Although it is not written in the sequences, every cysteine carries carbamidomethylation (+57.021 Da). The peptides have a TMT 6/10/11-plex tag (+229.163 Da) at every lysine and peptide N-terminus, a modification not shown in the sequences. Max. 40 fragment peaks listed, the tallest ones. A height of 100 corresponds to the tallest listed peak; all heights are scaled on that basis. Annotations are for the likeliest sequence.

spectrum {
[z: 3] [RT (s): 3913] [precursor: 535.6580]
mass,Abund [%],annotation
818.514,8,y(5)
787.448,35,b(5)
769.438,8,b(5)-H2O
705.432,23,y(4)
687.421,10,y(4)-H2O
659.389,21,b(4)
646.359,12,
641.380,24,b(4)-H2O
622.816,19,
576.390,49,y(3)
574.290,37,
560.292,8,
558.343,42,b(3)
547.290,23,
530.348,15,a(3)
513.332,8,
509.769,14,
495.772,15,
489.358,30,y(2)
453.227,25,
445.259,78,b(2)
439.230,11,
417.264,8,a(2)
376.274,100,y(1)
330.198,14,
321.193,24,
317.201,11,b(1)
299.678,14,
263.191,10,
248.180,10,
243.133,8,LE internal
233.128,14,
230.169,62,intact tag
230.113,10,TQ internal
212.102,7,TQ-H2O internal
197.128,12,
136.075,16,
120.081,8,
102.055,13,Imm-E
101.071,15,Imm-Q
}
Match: SQITQLESLK
Certainty: firm
Formula: C65[13C]8H127N15[15N]2O22
Error: -1.8 ppm
Explained intensity: 66%
Bond coverage: 9 of 9
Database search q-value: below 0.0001
Species: Mus musculus
Measured neutral mass: 1603.952 Da
Order not fixed by the main ion series: none

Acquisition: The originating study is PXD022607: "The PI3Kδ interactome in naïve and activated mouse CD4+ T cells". The origin of the sample is Mus musculus. Sample conditions: material: CD4+ T cell blasts; extract: streptavidin affinity purification; mixed: p110δ-AviTag vs control pull-down, unstimulated vs TCR-stimulated. The proteins had been digested by trypsin. The instrument was Q Exactive Plus, and the fragmentation method was HCD.